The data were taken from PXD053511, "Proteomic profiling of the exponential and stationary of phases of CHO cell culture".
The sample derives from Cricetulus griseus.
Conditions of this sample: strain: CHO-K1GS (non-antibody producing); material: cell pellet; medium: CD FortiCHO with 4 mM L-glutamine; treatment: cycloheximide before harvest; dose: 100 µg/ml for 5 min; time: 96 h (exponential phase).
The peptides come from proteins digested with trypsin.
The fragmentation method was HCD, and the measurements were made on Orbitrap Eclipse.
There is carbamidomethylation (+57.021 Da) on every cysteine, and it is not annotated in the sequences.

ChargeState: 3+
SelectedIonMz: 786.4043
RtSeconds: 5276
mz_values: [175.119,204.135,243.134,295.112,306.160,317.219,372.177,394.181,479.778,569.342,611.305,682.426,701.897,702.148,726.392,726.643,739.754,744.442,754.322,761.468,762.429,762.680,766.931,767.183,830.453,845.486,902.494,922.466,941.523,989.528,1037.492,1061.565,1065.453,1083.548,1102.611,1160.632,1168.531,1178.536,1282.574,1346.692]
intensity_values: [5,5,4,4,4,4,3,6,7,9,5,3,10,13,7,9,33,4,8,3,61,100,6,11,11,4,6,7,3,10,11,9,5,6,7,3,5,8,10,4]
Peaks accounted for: [(204.14, "y2"), (317.22, "y3"), (479.78, "b9-H2O^2"), (744.44, "b7-NH3"), (761.47, "b7"), (922.47, "y8"), (1037.49, "y9"), (1168.53, "y10"), (1282.57, "y11")]
Top hit: QGVLHLLQSVNMDSDQFQLGK [90%]
Mods: none
Molecular formula: C102H165N29O33S
Error: +2.8 ppm
Matched intensity: 13%
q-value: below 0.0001
Residues whose order the peaks leave open: Q1-L7, Q8-V10, S14-Q18, G20-K21
Further peaks fit a co-eluting peptide: IEEVLSGVLDTELR (2+, m/z 786.93): y1 175.12, b2 243.13, b3 372.18, y8 902.49, y9 989.53, y10 1102.61